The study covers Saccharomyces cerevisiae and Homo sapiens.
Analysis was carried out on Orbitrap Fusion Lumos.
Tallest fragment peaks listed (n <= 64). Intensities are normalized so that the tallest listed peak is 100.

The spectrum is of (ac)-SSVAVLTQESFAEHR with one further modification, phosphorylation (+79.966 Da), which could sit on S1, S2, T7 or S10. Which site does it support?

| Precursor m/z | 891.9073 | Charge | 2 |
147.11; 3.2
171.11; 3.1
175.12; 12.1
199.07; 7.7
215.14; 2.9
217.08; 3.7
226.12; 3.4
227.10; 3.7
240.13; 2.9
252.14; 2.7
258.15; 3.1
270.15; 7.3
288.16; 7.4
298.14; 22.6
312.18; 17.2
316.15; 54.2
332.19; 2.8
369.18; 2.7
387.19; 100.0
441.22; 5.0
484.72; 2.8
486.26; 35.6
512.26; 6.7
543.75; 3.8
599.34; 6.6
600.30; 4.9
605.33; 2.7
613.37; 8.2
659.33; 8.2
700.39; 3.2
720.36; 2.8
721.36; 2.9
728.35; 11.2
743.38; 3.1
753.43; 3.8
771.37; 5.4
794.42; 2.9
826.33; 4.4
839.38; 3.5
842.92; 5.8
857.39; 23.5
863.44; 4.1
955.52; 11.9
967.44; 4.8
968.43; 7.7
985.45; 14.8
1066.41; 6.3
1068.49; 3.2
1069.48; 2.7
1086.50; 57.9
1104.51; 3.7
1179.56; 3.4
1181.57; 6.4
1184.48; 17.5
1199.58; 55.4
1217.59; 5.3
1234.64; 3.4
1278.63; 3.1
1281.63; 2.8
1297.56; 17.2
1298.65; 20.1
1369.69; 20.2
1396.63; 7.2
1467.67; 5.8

What is seen for b7 at 700.39 and y6 at 826.33 fits S10 and does not fit T7. It is S10, and not S2, that fits b3 at 316.15, b4 at 387.19 and b5 at 486.26. b3 at 316.15, b4 at 387.19 and b5 at 486.26: consistent with S10, not with S1. S10 is the modified position, so the peptide reads (ac)-SSVAVLTQES(ph)FAEHR.

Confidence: 99%
Fragment ions: [(171.11, "int(VA)"), (175.12, "y1"), (199.07, "b2-H2O"), (215.14, "int(LT)"), (217.08, "b2"), (240.13, "int(SVA-H2O)"), (258.15, "int(SVA)"), (288.16, "a3"), (298.14, "b3-H2O"), (312.18, "y2"), (316.15, "b3"), (369.18, "b4-H2O"), (387.19, "b4"), (441.22, "y3"), (486.26, "b5"), (512.26, "y4"), (543.75, "y9-H3PO4^2"), (599.34, "b6"), (600.30, "y10-H3PO4^2"), (659.33, "y5"), (700.39, "b7"), (728.35, "y6-H3PO4"), (826.33, "y6"), (842.92, "prec-H3PO4^2"), (857.39, "y7-H3PO4"), (985.45, "y8-H3PO4"), (1066.41, "y8-NH3"), (1086.50, "y9-H3PO4"), (1184.48, "y9"), (1199.58, "y10-H3PO4"), (1297.56, "y10"), (1298.65, "y11-H3PO4"), (1369.69, "y12-H3PO4"), (1396.63, "y11"), (1467.67, "y12")]